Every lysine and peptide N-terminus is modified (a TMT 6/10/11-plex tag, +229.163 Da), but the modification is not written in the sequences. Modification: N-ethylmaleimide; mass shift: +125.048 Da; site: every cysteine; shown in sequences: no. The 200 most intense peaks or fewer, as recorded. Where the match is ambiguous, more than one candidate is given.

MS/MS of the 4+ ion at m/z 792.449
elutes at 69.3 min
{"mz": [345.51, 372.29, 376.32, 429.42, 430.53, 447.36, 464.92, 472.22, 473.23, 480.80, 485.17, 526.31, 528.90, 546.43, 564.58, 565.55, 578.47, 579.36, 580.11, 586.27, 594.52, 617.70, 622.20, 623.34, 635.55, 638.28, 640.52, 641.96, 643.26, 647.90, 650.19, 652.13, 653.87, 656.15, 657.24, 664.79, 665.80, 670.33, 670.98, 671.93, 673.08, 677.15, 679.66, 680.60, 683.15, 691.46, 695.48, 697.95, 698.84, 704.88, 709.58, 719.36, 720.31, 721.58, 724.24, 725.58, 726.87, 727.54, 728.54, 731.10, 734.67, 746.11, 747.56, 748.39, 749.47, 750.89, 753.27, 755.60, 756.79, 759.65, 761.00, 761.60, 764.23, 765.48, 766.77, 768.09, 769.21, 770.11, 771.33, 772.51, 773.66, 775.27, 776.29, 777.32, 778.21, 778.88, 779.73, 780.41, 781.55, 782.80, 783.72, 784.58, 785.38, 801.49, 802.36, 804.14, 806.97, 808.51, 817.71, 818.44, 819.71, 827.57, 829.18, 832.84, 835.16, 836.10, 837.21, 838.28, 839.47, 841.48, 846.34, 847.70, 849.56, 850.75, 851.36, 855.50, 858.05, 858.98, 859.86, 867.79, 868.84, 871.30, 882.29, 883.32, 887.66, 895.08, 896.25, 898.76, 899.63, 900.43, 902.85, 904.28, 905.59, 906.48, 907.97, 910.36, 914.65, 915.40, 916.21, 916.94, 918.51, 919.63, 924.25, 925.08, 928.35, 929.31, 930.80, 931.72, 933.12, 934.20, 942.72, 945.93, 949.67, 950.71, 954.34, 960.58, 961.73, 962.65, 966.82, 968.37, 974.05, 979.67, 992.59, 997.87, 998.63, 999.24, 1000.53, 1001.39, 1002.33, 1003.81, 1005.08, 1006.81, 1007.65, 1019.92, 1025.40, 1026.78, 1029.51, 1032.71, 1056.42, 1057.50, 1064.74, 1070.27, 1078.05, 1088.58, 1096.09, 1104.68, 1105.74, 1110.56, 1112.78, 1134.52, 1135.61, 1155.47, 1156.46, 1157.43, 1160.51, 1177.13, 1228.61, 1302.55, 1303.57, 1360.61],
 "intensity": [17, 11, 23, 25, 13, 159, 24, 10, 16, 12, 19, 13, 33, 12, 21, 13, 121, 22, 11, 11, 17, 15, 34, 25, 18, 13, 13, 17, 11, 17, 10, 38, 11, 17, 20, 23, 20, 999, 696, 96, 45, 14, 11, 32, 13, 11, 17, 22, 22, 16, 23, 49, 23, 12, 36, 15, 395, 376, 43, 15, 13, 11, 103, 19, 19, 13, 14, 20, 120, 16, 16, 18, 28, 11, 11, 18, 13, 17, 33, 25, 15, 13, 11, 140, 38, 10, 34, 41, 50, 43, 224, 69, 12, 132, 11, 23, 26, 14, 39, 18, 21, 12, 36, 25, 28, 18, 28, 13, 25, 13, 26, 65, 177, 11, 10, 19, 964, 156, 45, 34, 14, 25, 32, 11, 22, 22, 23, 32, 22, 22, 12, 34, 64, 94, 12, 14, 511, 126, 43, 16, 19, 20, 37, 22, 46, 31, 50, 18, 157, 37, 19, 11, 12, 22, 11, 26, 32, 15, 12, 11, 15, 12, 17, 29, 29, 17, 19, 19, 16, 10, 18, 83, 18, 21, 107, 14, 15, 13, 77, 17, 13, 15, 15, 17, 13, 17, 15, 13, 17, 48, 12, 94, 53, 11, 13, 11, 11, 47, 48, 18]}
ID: AACQEAQVFGNQLIPPNAQVKK
Chance of being right: 99%
Also possible: none close
Elemental formula: C133[13C]12H235N34[15N]3O39S
Cleavages seen: 9 of 21
Protein's organism: Mus musculus
Observed mass: 3165.767 Da
Residues whose order the peaks leave open: A1-A6, Q7-V8, G10-N11, P15-A18, Q19-K21
Ions assigned: {"376.32": "y1", "578.47": "b8^2+", "670.33": "y8^2+", "726.87": "y9^2+", "747.56": "y16^3+", "783.72": "y10^2+", "801.49": "b12^2+", "847.70": "y11^2+", "858.05": "b13^2+", "914.65": "b14^2+", "928.35": "b6", "929.31": "b6 M+1", "933.12": "y13^2+", "960.58": "y4", "1006.81": "y14^2+", "1155.47": "b8", "1156.46": "b8 M+1", "1302.55": "b9", "1303.57": "b9 M+1"}

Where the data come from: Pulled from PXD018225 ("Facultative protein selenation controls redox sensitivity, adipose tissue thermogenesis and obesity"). The specimen is from Mus musculus. Digestion was done with trypsin. The instrument was LTQ Orbitrap Velos, and the fragmentation method was CID. The fragment scans are low resolution (about ±0.5 m/z).